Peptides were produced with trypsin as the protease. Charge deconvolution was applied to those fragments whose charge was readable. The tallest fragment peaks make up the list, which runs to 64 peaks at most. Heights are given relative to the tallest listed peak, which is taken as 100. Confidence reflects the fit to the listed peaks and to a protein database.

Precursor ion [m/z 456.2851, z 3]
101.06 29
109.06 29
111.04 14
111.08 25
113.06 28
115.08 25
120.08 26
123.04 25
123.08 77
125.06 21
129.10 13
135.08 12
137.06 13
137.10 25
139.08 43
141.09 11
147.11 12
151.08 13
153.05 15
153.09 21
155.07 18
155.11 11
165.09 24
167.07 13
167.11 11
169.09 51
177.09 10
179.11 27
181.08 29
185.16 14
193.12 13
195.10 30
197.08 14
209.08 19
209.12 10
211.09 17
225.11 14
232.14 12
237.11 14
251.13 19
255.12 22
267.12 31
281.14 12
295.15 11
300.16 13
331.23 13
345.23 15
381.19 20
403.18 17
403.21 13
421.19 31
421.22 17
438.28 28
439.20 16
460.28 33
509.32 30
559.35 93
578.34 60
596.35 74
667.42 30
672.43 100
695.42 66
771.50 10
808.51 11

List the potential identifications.
RPALASVIVEALK (near certain)

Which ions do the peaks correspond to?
{"y_1-H2O": 129.10, "y_1": 147.11, "internal VEA": 300.16, "y_3": 331.23, "b_4": 438.28, "y_4": 460.28, "b_5": 509.32, "y_5": 559.35, "b_6-H2O": 578.34, "b_6": 596.35, "a_7": 667.42, "y_6": 672.43, "b_7": 695.42, "y_7": 771.50, "b_8": 808.51}

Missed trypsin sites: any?
No site was missed.

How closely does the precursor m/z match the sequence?
Calculated m/z: 456.2854; error: -0.7 ppm.

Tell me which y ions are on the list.
y1, y3, y4, y5, y6 and y7.

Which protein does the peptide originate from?
Uncharacterized protein LOC104213840 isoform X1 (LOC104213840, A0A1U7V9M9, Nicotiana sylvestris), residues 24 to 36; the same sequence is also encoded elsewhere (other genes: 7).